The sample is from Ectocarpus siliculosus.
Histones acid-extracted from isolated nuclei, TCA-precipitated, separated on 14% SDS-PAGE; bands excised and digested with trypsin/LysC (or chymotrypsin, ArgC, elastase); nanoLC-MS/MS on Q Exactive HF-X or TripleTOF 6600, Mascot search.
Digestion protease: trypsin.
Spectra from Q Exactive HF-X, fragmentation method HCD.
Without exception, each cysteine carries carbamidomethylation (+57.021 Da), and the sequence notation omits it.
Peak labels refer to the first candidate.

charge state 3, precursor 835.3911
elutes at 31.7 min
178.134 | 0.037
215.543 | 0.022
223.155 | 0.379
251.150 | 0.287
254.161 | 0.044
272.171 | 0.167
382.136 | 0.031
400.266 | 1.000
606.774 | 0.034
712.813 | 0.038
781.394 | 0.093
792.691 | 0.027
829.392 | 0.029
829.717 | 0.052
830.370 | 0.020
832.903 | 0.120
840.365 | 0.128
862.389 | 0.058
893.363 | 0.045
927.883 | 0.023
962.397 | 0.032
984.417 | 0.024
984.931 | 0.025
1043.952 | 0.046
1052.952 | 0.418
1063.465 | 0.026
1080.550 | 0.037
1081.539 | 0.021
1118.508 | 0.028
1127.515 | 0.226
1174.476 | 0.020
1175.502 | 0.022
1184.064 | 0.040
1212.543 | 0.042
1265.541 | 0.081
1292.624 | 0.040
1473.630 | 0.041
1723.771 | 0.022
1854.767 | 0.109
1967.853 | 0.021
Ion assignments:
| m/z | ion |
|---|---|
| 223.155 | a2 |
| 251.150 | b2 |
| 254.161 | int PR |
| 382.136 | int DHE |
| 400.266 | y3 |
| 606.774 | b12^2 |
| 712.813 | b14^2 |
| 781.394 | y6 |
| 829.392 | prec-H2O^3 |
| 829.717 | prec-NH3^3 |
| 832.903 | y14^2 |
| 840.365 | b9 |
| 862.389 | b17^2 |
| 1043.952 | b20-H2O^2 |
| 1052.952 | b20^2 |
| 1080.550 | y9 |
| 1118.508 | y21-H2O^2 |
| 1127.515 | y21^2 |
| 1212.543 | b12 |
| 1292.624 | y11 |
| 1723.771 | b17 |
Likeliest peptide: HIGTGGMADTRDPDALDHEDPRK, probability 90%
Mods: none; Elemental formula: C102H162N34O38S; Calculated mass: 2503.1510 Da; Error: +0.2 ppm; Matched intensity: 80%; Cleavages seen: 6 of 22; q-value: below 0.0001; Precursor neutral mass: 2503.151 Da; Order not shown by the fragments: H1-I2, G3-D9, T10-D12, P13-D14, A15-D17, H18-D20, P21-K23